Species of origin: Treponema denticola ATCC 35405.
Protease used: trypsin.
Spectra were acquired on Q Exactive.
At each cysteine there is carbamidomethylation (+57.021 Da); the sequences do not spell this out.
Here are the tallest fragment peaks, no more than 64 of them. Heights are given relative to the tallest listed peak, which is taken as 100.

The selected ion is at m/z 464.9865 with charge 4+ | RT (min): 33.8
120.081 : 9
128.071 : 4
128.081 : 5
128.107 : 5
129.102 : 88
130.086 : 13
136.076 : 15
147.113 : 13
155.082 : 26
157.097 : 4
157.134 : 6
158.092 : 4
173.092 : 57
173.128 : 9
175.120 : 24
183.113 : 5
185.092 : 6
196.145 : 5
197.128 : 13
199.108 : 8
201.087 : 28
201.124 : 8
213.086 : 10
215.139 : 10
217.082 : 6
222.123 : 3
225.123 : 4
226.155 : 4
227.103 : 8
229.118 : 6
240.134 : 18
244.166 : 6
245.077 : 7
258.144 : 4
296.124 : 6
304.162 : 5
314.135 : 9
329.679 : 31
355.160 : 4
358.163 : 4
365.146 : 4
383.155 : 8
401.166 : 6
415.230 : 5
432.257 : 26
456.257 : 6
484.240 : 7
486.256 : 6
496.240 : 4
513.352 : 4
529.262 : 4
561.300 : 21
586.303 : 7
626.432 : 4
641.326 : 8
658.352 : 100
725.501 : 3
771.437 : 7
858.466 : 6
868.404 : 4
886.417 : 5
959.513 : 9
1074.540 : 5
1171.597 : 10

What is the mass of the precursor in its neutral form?
It is 1855.917 Da, since (m/z − 1.00728) × 4 gives that value.

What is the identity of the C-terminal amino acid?
Arginine, R.

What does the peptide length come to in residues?
The peptide is 16 residues long.

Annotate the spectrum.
[(175.12, "y1+ +R"), (304.16, "y2+ +E"), (432.26, "y3+ +K"), (561.30, "y4+ +E"), (658.35, "y5+ +P"), (329.68, "y5++"), (771.44, "y6+ +L"), (858.47, "y7+ +S"), (959.51, "y8+ +T"), (1074.54, "y9+ +D"), (1171.60, "y10+ +P"), (586.30, "y10++"), (201.09, "b2+ +AE"), (158.09, "y1-NH3+"), (415.23, "y3-NH3+"), (641.33, "y5-NH3+"), (529.26, "y9-NH3++"), (173.09, "a2+"), (173.13, "int SL-CO"), (183.11, "int SL-H2O"), (185.09, "int PD-CO"), (199.11, "int PE-CO"), (201.12, "int SL"), (213.09, "int PD"), (217.08, "int DT"), (226.16, "int KP"), (227.10, "int PE"), (229.12, "int LD"), (240.13, "int EK-H2O"), (245.08, "int DE"), (258.14, "int EK"), (296.12, "int PDT-H2O"), (314.14, "int PDT"), (358.16, "int ELD"), (401.17, "int PDTS"), (484.24, "int PEKE"), (486.26, "int LDEK")]

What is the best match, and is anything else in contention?
AELDEKPDTSLPEKER, 99%